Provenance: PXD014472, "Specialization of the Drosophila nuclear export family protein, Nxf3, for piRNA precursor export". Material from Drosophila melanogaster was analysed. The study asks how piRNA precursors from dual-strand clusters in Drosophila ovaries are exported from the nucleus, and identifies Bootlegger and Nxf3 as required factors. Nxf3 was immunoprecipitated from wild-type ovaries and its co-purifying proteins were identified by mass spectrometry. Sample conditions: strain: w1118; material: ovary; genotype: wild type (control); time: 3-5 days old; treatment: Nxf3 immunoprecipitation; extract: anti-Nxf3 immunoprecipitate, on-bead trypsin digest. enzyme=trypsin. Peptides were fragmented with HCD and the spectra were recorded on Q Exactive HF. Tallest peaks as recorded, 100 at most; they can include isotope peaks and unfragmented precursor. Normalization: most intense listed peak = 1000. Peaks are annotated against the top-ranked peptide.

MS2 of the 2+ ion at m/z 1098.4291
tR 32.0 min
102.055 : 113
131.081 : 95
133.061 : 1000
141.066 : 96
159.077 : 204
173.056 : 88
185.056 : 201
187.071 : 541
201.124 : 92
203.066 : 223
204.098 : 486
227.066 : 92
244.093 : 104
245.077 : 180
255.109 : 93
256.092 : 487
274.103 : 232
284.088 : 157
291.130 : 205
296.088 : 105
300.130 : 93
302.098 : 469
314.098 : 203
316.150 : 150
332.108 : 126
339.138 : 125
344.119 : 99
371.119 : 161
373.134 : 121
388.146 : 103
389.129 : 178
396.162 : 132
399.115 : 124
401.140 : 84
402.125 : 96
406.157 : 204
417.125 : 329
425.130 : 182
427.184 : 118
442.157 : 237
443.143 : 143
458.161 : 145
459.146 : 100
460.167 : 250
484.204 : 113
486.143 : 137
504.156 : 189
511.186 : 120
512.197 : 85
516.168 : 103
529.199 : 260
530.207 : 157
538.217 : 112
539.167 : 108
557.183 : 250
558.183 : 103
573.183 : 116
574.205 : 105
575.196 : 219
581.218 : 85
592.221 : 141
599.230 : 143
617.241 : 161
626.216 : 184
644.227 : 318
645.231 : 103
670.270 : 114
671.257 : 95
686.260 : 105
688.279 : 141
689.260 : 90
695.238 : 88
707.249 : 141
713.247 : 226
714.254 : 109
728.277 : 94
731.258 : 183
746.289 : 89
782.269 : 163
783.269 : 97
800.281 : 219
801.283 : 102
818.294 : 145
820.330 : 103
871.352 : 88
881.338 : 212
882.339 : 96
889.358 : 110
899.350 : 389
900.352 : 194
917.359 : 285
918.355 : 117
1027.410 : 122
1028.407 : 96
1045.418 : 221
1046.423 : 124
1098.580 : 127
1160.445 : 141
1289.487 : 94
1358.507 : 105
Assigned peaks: 133.061 y1 | 187.071 y2-NH3 | 204.098 y2 | 302.098 int(DGE) | 899.350 b12-H2O | 417.125 int(DGED) | 644.227 b9 | 917.359 b12 | 529.199 b8 | 460.167 int(QDES) | 274.103 y3-NH3 | 713.247 b10-H2O | 203.066 int(DS) | 1045.418 b13 | 800.281 b11-H2O | 575.196 y6-NH3 | 291.130 y3 | 406.157 y4 | 159.077 int(SA) | 314.098 int(DES-H2O) | 185.056 int(DS-H2O) | 900.352 b12-H2O isotope | 626.216 b9-H2O | 731.258 b10 | 245.077 int(DE) | 389.129 y4-NH3 | 284.088 int(DGE-H2O) | 316.150 int(SLD) | 818.294 b11 | 707.249 y7 | 592.221 y6 | 1160.445 b14 | 396.162 b7-H2O | 332.108 int(DES) | 339.138 b6-H2O | 1046.423 b13 isotope | 1027.410 b13-H2O | 373.134 int(QDE) | 511.186 b8-H2O | 918.355 b12 isotope | 102.055 Imm-E | 889.358 y9-H2O | 714.254 b10-H2O isotope | 1358.507 b16-H2O | 574.205 y6-H2O | 244.093 int(QD) | 820.330 y8 | 388.146 y4-H2O | 645.231 b9 isotope | 801.283 b11-H2O isotope | 141.066 int(SA-H2O) | 1028.407 b13-H2O isotope | 131.081 int(SA-CO) | 1289.487 b15 | 300.130 b5 | 201.124 int(SL) | 227.066 int(DE-H2O) | 173.056 int(GD)
First choice: AGGGGGGDDSSVQDESLDGEDSAN - confident
Modified residues: none; Formula: C82H126N26O45; Calculated mass: 2194.8370 Da; Mass error: +3.0 ppm; Share of listed intensity explained: 67%; From protein: Zipper, isoform I (zip, A0A0B4K7Q4); Order not fixed by the main ion series: A1-G5, G6-D8, G19-E20